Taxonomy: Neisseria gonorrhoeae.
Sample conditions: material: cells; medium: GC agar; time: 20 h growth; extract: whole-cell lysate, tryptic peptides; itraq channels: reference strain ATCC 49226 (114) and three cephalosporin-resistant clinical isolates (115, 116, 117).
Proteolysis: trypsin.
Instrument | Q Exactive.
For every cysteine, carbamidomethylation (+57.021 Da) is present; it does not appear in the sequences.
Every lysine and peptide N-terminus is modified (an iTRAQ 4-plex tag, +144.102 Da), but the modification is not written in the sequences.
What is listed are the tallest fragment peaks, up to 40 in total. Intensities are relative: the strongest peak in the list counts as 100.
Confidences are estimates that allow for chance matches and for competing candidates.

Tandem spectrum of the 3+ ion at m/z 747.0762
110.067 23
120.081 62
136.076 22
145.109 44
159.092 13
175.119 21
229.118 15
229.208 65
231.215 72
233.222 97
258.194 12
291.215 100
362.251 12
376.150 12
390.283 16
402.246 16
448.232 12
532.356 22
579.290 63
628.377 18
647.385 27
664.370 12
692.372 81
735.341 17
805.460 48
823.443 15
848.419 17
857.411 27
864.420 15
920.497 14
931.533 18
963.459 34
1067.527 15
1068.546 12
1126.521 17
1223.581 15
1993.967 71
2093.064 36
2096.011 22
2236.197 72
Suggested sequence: FGTEIIFDQINAVDLQK 0.90
Precursor error: -3.2 ppm
Share of listed intensity explained: 37%
Backbone bonds with an ion: 7 of 16
Measured neutral mass: 2238.207 Da
Fragment annotation:
110.067 23 ?
120.081 62 immonium F
136.076 22 ?
145.109 44 cleaved tag
159.092 13 ?
175.119 21 ?
229.118 15 ?
229.208 65 ?
231.215 72 ?
233.222 97 ?
258.194 12 ?
291.215 100 y1
362.251 12 ?
376.150 12 ?
390.283 16 ?
402.246 16 y2-17
448.232 12 ?
532.356 22 y3
579.290 63 b4
628.377 18 ?
647.385 27 y4
664.370 12 ?
692.372 81 b5
735.341 17 ?
805.460 48 b6
823.443 15 ?
848.419 17 ?
857.411 27 ?
864.420 15 ?
920.497 14 ?
931.533 18 y7
963.459 34 ?
1067.527 15 ?
1068.546 12 ?
1126.521 17 ?
1223.581 15 ?
1993.967 71 ?
2093.064 36 ?
2096.011 22 ?
2236.197 72 ?